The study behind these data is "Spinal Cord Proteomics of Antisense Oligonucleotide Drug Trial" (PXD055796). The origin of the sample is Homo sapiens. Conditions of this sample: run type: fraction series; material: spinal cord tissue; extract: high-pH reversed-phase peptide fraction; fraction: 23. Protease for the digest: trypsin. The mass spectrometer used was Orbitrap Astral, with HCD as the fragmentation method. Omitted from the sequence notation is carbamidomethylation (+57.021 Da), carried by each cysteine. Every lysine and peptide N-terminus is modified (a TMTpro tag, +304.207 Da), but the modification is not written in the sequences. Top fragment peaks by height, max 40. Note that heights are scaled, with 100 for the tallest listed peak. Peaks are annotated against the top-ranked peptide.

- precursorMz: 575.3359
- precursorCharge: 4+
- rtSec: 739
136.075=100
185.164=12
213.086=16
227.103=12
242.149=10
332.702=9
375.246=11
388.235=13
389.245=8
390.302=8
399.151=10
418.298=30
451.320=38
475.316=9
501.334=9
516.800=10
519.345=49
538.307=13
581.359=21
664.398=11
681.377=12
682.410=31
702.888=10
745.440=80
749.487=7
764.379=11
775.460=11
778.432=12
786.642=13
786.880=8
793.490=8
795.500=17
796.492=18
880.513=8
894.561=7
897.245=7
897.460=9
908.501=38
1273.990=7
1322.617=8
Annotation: 136.075 imm. Y | 213.086 int(DP) | 388.235 y4-NH3++ | 390.302 a1+ | 399.151 int(DPDA) | 418.298 b1+ | 451.320 y1+ | 538.307 y7++ | 581.359 b2+ | 664.398 b3-H2O+ | 682.410 b3+ | 702.888 y10++ | 775.460 y4-NH3+ | 795.500 b4+ | 894.561 b5+
Peptide matches:
1. LYTLVLTDPDAPSR(cit)K, probability 70%
2. another sequence or form, probability 30%
Precursor neutral mass: 2297.314 Da